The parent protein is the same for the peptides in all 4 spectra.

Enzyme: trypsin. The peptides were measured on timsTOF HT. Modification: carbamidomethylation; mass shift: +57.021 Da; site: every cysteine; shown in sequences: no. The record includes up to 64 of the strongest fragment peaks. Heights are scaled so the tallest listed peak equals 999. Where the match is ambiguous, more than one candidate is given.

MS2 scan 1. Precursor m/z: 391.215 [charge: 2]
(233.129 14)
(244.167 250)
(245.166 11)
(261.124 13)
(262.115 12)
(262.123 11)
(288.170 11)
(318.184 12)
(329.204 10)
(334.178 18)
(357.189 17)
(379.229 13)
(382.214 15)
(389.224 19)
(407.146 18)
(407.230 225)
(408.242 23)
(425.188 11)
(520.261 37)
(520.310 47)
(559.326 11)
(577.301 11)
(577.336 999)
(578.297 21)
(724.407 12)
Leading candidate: GFGLYPK, 99%
Peak labels: internal-YP-CO = 233.129, y2 = 244.167, internal-YP = 261.124, b3 = 262.115, internal-FGL = 318.184, internal-GLY = 334.178, b4-H2O = 357.189, prec-H2O++ = 382.214, y3 = 407.230, b5-H2O = 520.261, y4 = 520.310, y5 = 577.336, y6 = 724.407

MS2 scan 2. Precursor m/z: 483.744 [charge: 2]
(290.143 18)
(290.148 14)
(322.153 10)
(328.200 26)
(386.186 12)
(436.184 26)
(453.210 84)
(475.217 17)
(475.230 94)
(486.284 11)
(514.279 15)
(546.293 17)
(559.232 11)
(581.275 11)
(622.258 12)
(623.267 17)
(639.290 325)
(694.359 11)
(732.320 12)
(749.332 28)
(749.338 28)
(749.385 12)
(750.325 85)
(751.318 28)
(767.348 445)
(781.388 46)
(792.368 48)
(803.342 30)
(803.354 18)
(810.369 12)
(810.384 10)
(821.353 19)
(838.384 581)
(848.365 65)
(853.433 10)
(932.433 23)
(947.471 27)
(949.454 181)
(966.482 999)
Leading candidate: KAQWYDR, 99%
Peak labels: y2 = 290.148, b3 = 328.200, internal-AQW = 386.186, y3-NH3 = 436.184, y3 = 453.210, prec-NH3++ = 475.230, a4 = 486.284, b4 = 514.279, y4-NH3 = 622.258, y4 = 639.290, y5-H2O = 749.338, y5-NH3 = 750.325, y5 = 767.348, b6 = 792.368, y6-NH3 = 821.353, y6 = 838.384, prec = 966.482

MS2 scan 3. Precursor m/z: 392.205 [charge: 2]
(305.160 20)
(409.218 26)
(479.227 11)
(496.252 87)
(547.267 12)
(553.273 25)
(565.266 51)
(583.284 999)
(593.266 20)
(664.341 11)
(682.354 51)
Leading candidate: TVSSSFR, 99%
Peak labels: y2-NH3 = 305.160, y3 = 409.218, y4-NH3 = 479.227, y4 = 496.252, y5-H2O = 565.266, y5 = 583.284, y6-H2O = 664.341, y6 = 682.354

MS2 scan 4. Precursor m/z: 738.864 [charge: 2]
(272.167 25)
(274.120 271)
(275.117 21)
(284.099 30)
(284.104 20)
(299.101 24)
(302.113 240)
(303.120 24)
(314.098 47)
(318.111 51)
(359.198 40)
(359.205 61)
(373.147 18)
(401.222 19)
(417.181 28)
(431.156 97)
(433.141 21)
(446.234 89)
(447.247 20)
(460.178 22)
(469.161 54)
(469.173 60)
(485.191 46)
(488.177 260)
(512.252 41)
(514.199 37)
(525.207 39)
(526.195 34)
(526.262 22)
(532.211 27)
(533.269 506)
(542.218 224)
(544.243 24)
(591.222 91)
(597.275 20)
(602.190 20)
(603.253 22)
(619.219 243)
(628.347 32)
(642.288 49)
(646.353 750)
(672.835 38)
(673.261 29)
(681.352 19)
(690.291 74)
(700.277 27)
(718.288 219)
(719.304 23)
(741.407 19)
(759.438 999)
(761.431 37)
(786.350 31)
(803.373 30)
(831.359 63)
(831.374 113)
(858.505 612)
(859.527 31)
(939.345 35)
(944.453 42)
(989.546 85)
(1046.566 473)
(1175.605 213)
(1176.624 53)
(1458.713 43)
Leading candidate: DWEGMVLLSSSPR, 99%
Peak labels: a2 = 274.120, b2-H2O = 284.104, b2 = 302.113, internal-EGM = 318.111, y3 = 359.205, internal-GMVL = 401.222, internal-EGMV = 417.181, b3 = 431.156, y4 = 446.234, b4 = 488.177, y5 = 533.269, a5 = 591.222, b5 = 619.219, y6-H2O = 628.347, y6 = 646.353, y12-NH3++ = 672.835, y12++ = 681.352, a6 = 690.291, b6-H2O = 700.277, b6 = 718.288, y7 = 759.438, a7 = 803.373, b7 = 831.374, y8 = 858.505, b8 = 944.453, y9 = 989.546, y10 = 1046.566, y11 = 1175.605

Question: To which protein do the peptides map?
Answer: Uncharacterized protein (A0A6M4B741, Pseudomonas phage).

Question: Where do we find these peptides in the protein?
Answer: KAQWYDR (31-37), GFGLYPK (74-80), DWEGMVLLSSSPR (189-201), TVSSSFR (339-345).

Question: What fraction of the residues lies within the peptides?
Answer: 7% of the sequence (34 out of 504 residues).